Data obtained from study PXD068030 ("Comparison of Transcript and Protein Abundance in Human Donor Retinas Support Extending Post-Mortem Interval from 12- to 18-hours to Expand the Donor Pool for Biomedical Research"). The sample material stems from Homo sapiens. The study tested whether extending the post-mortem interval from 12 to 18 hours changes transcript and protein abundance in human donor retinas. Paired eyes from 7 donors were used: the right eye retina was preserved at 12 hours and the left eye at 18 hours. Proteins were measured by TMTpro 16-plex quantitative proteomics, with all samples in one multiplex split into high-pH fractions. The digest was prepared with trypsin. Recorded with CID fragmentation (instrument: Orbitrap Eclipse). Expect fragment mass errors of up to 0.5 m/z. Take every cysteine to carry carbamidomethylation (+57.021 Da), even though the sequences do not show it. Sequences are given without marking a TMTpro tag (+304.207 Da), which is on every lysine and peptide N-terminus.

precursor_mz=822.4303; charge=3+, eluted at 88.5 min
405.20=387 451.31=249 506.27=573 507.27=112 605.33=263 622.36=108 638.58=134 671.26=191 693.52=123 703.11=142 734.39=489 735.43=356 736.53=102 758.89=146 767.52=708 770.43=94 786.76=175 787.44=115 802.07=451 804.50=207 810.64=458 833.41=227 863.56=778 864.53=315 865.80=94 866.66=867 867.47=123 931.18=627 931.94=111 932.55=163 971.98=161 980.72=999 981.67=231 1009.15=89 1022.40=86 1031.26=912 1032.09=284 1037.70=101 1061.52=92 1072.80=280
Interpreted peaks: y3 (405.20); y4 (506.27); y5 (605.33); y6 (734.39); y7 (833.41); y8 (932.55); y9 (1061.52); y14 2+ (802.07); b3 (622.36); b5 (863.56); b9 2+ (638.58); b10 2+ (703.11); b11 2+ (767.52); b13 2+ (866.66); b14 2+ (931.18); b15 2+ (980.72); b16 2+ (1031.26); b17-H2O 2+ (1072.80); y4 M+1 (507.27); b5 M+1 (864.53)
Candidate: GLFIQPEDAEEVVEVTTER, probability 0.99
PTMs: only the fixed ones
Elemental formula: C102[13C]7H174N24[15N]2O38
Calculated mass: 2464.2658 Da
Mass error: +1.3 ppm
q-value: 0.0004
Taxon: Homo sapiens
Order taken from the database: G1-F3, I4-Q5, P6-A9, T17-R19